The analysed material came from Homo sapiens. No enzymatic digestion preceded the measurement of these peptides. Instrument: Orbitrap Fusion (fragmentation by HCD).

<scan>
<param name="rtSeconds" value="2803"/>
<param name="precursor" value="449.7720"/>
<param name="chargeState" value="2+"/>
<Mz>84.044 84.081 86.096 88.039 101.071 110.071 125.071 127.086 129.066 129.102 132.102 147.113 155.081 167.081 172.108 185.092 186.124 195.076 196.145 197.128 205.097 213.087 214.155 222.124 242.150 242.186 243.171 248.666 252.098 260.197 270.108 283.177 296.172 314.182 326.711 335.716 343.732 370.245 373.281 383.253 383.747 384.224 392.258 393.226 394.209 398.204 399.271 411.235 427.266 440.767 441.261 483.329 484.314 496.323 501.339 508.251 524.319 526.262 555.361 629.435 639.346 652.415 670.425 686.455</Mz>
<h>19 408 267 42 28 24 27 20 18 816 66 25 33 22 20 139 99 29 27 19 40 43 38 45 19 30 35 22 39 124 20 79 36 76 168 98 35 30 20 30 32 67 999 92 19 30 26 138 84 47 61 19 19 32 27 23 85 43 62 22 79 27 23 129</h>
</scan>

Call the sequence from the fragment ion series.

A neutral mass of 897.529 Da follows from the precursor at m/z 449.7720 with charge 2+.

y ladder, starting at 19.018 for water plus a proton, read from the C-terminus:
y1 132.102: +113.084 = L/I
y2 260.197: +128.095 = K
y3 373.281: +113.084 = L/I
y4 501.339: +128.058 = Q
y5 629.435: +128.096 = K
y6 686.455: +57.020 = G
From: last y ion; to: whole peptide (MH+); difference: 212.08 = a gap that fits D + P (order open)

The b-ion series, read from the N-terminus, with a start of 1.007 (one proton):
b2 213.087: +212.080 = a gap that fits D + P (order open)
b3 270.108: +57.021 = G
b4 398.204: +128.096 = K
b5 526.262: +128.058 = Q
b6 639.346: +113.084 = L/I
Last b -> MH+ - H2O (whole peptide): 241.18 = a gap that fits K + L/I (order open)

Sequence with mass gaps: {212.080}GKQLKL. Read L as L or I.

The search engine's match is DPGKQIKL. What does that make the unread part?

- DP: calculated 212.080, observed 212.080
Peptide mass: 897.528 Da (calculated).

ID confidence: 0.99
Fragment matches:
84.044 → Imm-Q-NH3
84.081 → Imm-K-NH3
86.096 → Imm-L/I
88.039 → a1
101.071 → Imm-Q
127.086 → internal-PG-CO
132.102 → y1
155.081 → internal-PG
185.092 → a2
186.124 → internal-GK
195.076 → b2-H2O
213.087 → b2
214.155 → internal-QI-CO
242.150 → internal-QI
242.186 → y2-H2O
243.171 → y2-NH3
252.098 → b3-H2O
260.197 → y2
270.108 → b3
283.177 → internal-PGK
314.182 → internal-GKQ
343.732 → y6++
370.245 → internal-KQI
373.281 → y3
383.747 → y7-NH3++
384.224 → b7++
392.258 → y7++
398.204 → b4
411.235 → internal-PGKQ
427.266 → internal-GKQI
440.767 → precursor-H2O++
441.261 → precursor-NH3++
483.329 → y4-H2O
484.314 → y4-NH3
501.339 → y4
508.251 → b5-H2O
524.319 → internal-PGKQI
526.262 → b5
629.435 → y5
639.346 → b6
652.415 → internal-PGKQIK
686.455 → y6